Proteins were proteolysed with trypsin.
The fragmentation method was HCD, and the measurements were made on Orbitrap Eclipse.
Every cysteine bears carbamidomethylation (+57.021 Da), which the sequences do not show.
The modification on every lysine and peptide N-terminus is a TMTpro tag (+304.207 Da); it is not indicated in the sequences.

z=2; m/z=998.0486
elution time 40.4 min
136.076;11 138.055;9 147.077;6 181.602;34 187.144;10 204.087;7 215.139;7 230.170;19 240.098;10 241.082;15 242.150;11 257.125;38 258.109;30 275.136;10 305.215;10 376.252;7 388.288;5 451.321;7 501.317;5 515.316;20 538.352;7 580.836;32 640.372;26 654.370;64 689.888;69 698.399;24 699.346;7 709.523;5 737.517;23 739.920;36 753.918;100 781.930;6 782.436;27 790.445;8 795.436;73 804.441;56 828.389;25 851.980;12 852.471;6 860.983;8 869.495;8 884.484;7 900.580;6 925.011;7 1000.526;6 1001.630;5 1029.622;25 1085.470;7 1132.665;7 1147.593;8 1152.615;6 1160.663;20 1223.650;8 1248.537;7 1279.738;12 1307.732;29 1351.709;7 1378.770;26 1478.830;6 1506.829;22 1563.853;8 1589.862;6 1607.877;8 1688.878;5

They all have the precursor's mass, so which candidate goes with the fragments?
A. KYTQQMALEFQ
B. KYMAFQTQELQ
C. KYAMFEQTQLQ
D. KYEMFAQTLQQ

Chosen: D (KYEMFAQTLQQ). Totals of matched b and y ions: 5 for A, 6 for B, 10 for C and 16 for D.

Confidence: very strong, 99%
Marked peaks:
immonium Y	136.076
y1	147.077
int(TL-CO)	187.144
int(TL)	215.139
int(LQ)	242.150
y2-H2O	257.125
y2-NH3	258.109
y2	275.136
cleaved tag	305.215
b5++	654.370
b6++	689.888
a1	709.523
b1	737.517
b7++	753.918
b8-H2O++	795.436
b8++	804.441
b9-H2O++	851.980
b9-NH3++	852.471
b9++	860.983
b2	900.580
b10++	925.011
a3	1001.630
b3	1029.622
a4	1132.665
b4	1160.663
a5	1279.738
b5	1307.732
b6	1378.770
a7	1478.830
b7	1506.829
b8-H2O	1589.862
b8	1607.877